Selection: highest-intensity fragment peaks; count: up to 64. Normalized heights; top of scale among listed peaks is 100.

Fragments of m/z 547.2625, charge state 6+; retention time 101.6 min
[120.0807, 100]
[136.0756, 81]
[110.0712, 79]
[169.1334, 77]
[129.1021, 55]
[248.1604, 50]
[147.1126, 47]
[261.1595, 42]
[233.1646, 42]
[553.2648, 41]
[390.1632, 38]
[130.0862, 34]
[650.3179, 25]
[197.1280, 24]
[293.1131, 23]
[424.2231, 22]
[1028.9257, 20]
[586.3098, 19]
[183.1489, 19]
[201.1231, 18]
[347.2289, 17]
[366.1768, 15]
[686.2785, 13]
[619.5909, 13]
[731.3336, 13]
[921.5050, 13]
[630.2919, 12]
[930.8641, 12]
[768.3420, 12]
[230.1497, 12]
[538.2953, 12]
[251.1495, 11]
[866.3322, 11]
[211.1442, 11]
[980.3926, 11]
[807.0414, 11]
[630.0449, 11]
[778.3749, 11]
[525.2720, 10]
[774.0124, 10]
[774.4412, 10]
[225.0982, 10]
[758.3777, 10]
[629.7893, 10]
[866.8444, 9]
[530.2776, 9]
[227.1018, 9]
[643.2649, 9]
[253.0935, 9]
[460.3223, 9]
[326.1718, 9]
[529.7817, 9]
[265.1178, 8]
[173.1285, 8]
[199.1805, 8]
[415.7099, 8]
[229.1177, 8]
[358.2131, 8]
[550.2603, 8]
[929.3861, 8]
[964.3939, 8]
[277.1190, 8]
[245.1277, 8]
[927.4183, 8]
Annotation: 147.1126 -> y1; 248.1604 -> y2; 347.2289 -> y3; 774.4412 -> y7; 921.5050 -> y8; 529.7817 -> y9^2; 774.0124 -> y19^3; 807.0414 -> y20^3; 261.1595 -> b2; 424.2231 -> b3; 553.2648 -> b4; 650.3179 -> b5; 129.1021 -> y1-H2O; 130.0862 -> y1-NH3; 230.1497 -> y2-H2O; 233.1646 -> a2; 525.2720 -> a4; 169.1334 -> internal-PV-CO; 173.1285 -> internal-VT-CO; 183.1489 -> internal-PL-CO; 197.1280 -> internal-PV; 201.1231 -> internal-VT; 211.1442 -> internal-PL; 225.0982 -> internal-SH; 227.1018 -> internal-EP; 229.1177 -> internal-VE; 251.1495 -> internal-HL; 253.0935 -> internal-DH; 265.1178 -> internal-YE-CO; 293.1131 -> internal-YE; 326.1718 -> internal-PVE; 366.1768 -> internal-HLD; 390.1632 -> internal-YEP; 550.2603 -> internal-PVESH; 110.0712 -> H immonium; 120.0807 -> F immonium; 136.0756 -> Y immonium
Best hit: FLYEPLPVESHLDHC[Carbamidomethyl]MHDHFNAEIVTK
Est. probability: 99%
Other candidates: none close
Modified residues: carbamidomethylation on C15; Mass error: -0.3 ppm; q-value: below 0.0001; From protein: U5 small nuclear ribonucleoprotein 200 kDa helicase (Snrnp200, Q6P4T2); Protein positions: 1717-1743; Species: Mus musculus

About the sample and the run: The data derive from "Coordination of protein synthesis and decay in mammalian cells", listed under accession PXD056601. The origin of the sample is Mus musculus. The protease here was trypsin. Instrument used: Orbitrap Exploris 480. Fragmentation used: HCD.